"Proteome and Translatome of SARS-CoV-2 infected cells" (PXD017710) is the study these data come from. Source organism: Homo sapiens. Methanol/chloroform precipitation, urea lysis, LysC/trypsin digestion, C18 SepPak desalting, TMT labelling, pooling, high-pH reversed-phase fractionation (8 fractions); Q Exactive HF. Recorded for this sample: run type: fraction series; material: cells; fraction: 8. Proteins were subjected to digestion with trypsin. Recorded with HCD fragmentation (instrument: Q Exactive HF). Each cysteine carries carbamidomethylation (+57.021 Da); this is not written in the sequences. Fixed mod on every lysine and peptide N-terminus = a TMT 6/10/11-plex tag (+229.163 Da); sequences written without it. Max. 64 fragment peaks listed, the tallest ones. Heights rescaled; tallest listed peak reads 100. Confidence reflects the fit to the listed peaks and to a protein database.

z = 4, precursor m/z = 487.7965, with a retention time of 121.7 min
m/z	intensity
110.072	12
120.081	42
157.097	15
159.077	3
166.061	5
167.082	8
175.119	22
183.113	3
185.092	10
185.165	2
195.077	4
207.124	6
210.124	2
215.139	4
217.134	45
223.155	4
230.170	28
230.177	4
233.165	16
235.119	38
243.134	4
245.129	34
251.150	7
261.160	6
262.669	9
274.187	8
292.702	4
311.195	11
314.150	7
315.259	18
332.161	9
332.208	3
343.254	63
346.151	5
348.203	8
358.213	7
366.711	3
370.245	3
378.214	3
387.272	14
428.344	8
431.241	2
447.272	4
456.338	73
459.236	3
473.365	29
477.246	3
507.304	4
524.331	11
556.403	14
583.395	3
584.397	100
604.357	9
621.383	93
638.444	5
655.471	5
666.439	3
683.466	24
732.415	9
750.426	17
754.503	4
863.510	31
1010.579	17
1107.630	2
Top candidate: LLQVASPFLEPHLVR, probability 0.99
Modifications: only the fixed ones | Elemental formula: C89[13C]4H151N22[15N]O22 | Precursor error: +3.1 ppm | Cleavages seen: 14 of 14 | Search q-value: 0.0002 | Protein: Nuclear pore complex protein Nup155 (NUP155, O75694) | Residues: 1052-1066 | Organism: Homo sapiens | Order not fixed by the main ion series: none
Fragment assignments:
110.072	12	imm. H
120.081	42	imm. F
157.097	15	internal-SP-28
159.077	3	internal-AS
166.061	5	none
167.082	8	internal-SP-18
175.119	22	y1
183.113	3	none
185.092	10	internal-SP
185.165	2	none
195.077	4	none
207.124	6	internal-PH-28
210.124	2	none
215.139	4	internal-LE-28
217.134	45	internal-PF-28
223.155	4	internal-HL-28
230.170	28	whole tag
230.177	4	none
233.165	16	internal-FL-28
235.119	38	internal-PH
243.134	4	internal-LE
245.129	34	internal-PF
251.150	7	internal-HL
261.160	6	internal-FL
262.669	9	y4(2+)
274.187	8	y2
292.702	4	none
311.195	11	y5(2+)
314.150	7	internal-SPF-18
315.259	18	a1
332.161	9	internal-SPF
332.208	3	none
343.254	63	b1
346.151	5	none
348.203	8	internal-PHL
358.213	7	internal-PFL
366.711	3	y6-18(2+)
370.245	3	y3-17
378.214	3	none
387.272	14	y3
428.344	8	a2
431.241	2	none
447.272	4	internal-PHLV
456.338	73	b2
459.236	3	none
473.365	29	none
477.246	3	internal-LEPH
507.304	4	y4-17
524.331	11	y4
556.403	14	a3
583.395	3	none
584.397	100	b3
604.357	9	y5-17
621.383	93	y5
638.444	5	none
655.471	5	a4
666.439	3	b4-17
683.466	24	b4
732.415	9	y6-18
750.426	17	y6
754.503	4	b5
863.510	31	y7
1010.579	17	y8
1107.630	2	y9